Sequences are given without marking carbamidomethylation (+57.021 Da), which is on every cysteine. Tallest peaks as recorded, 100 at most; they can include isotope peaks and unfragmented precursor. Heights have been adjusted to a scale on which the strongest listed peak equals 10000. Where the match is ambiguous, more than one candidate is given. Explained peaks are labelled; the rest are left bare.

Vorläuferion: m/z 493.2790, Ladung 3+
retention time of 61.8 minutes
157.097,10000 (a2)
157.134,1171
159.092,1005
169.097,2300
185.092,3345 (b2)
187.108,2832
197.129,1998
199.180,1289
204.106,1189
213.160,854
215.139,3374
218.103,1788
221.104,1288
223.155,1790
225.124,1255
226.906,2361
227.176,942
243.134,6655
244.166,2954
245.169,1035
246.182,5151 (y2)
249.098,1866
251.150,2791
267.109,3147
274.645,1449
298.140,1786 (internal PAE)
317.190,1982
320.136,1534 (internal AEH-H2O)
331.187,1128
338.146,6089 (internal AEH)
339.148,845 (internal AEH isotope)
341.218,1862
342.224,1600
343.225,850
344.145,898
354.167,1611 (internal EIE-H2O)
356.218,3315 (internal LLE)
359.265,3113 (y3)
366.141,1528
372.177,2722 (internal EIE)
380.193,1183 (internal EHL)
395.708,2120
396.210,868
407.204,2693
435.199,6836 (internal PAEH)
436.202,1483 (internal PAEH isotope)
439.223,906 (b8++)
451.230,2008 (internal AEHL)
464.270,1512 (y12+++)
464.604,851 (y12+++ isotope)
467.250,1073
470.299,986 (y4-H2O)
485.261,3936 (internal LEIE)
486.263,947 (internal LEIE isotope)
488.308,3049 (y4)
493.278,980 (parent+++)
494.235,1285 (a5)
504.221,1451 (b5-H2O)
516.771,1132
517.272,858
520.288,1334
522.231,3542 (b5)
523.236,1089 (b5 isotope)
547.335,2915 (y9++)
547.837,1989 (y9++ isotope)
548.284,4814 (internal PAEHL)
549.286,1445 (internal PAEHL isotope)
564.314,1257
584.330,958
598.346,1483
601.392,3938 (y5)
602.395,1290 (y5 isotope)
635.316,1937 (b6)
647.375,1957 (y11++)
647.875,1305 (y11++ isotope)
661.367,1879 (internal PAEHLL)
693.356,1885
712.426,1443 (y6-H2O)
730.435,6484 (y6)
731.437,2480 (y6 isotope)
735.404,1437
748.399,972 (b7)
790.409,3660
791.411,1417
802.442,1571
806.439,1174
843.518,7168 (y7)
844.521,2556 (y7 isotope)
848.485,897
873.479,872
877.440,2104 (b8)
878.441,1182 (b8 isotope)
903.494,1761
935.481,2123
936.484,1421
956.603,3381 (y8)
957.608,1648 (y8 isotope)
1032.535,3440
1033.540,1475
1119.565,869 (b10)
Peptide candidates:
#1 SPAEHLLEIELVK (prob. 99%)
Modified residues: none
Theoretical neutral mass: 1476.8188 Da
Intensity explained: 58%
Bond coverage: 10 of 12
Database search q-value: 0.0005
Residues the ladder does not order: A3-E4, V12-K13

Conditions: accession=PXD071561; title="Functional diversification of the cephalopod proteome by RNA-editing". The sample derives from Doryteuthis pealeii. Proteins were digested with trypsin. Spectra from Orbitrap Exploris 480, fragmentation method HCD.